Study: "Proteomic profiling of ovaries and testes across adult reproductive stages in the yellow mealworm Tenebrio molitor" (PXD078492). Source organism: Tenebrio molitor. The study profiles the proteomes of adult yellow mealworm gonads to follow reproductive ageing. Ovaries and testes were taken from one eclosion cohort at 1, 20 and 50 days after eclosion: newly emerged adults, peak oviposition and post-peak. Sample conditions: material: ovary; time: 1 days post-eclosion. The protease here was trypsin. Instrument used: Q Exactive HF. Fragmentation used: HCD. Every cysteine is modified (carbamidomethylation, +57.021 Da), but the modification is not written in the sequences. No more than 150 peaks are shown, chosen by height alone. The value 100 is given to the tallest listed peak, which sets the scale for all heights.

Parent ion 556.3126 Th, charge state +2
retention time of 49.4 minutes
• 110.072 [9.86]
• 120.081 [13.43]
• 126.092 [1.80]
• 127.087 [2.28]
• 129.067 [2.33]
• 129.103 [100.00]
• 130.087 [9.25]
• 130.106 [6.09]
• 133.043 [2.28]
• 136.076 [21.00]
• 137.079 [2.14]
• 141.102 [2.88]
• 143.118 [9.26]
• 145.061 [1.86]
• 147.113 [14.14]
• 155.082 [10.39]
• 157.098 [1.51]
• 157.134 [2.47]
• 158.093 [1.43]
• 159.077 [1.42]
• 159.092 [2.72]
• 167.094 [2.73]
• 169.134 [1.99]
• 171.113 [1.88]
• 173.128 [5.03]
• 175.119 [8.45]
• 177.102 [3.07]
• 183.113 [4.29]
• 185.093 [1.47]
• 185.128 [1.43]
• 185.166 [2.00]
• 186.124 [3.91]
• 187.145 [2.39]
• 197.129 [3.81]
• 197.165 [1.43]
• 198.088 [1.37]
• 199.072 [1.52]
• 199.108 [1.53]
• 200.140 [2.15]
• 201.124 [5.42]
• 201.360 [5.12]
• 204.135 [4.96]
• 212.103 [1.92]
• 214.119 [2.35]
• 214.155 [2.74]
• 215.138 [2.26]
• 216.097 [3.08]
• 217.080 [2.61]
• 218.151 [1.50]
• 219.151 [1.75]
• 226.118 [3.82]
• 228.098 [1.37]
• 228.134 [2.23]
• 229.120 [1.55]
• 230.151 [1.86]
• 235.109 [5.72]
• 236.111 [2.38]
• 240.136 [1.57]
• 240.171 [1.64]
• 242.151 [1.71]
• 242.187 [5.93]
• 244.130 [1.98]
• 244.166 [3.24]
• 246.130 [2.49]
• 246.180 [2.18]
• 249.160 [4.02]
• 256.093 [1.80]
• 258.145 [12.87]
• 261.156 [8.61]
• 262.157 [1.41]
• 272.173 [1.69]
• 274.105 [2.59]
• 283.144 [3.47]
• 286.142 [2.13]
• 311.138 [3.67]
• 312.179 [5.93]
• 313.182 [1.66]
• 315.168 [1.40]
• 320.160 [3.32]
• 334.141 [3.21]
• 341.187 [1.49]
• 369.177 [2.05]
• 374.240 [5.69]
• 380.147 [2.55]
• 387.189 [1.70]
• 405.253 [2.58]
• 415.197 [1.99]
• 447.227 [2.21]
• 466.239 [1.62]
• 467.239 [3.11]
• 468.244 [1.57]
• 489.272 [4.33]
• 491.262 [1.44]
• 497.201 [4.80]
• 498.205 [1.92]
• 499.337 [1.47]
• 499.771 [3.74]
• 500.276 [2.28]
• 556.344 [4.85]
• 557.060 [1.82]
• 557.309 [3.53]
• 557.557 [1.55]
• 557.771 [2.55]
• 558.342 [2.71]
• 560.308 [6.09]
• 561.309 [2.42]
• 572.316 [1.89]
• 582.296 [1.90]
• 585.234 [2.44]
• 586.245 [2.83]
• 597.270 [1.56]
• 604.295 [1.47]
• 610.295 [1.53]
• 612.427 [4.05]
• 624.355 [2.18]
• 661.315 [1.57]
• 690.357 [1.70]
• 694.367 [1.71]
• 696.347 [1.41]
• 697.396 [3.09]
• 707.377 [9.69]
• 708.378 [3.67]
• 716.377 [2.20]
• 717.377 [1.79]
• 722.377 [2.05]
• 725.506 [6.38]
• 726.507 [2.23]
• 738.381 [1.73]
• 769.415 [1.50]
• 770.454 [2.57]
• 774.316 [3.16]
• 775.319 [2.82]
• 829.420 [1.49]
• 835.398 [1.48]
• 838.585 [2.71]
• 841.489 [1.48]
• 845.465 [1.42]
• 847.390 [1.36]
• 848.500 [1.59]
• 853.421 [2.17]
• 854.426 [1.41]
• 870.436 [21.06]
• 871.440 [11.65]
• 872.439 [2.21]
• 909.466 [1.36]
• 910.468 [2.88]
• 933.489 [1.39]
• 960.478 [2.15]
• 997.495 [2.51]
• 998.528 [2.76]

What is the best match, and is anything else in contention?
IKYFADLNK [firm]

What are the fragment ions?
- imm. F, 120.081
- y1-H2O, 129.103
- y1-NH3, 130.087
- y1-H2O isotope, 130.106
- imm. Y, 136.076
- imm. Y isotope, 137.079
- y1, 147.113
- b2, 242.187
- y2-NH3, 244.130
- y2, 261.156
- y2 isotope, 262.157
- b5(2+), 312.179
- internal FAD, 334.141
- y3, 374.240
- b3, 405.253
- internal FADL, 447.227
- y4, 489.272
- y8-NH3(2+), 491.262
- internal YFAD, 497.201
- internal YFAD isotope, 498.205
- y8(2+), 499.771
- y8(2+) isotope, 500.276
- y5, 560.308
- y5 isotope, 561.309
- y6-NH3, 690.357
- y6, 707.377
- y6 isotope, 708.378
- b6, 738.381
- y7-NH3, 853.421
- y7-NH3 isotope, 854.426
- y7, 870.436
- y7 isotope, 871.440
- y7 2nd isotope, 872.439
- y8, 998.528

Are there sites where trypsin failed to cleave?
It contains 1, located after K2.

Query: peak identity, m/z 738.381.
You are looking at b6 at m/z 738.381, which corresponds to the first 6 residues (IKYFAD), charge 1+.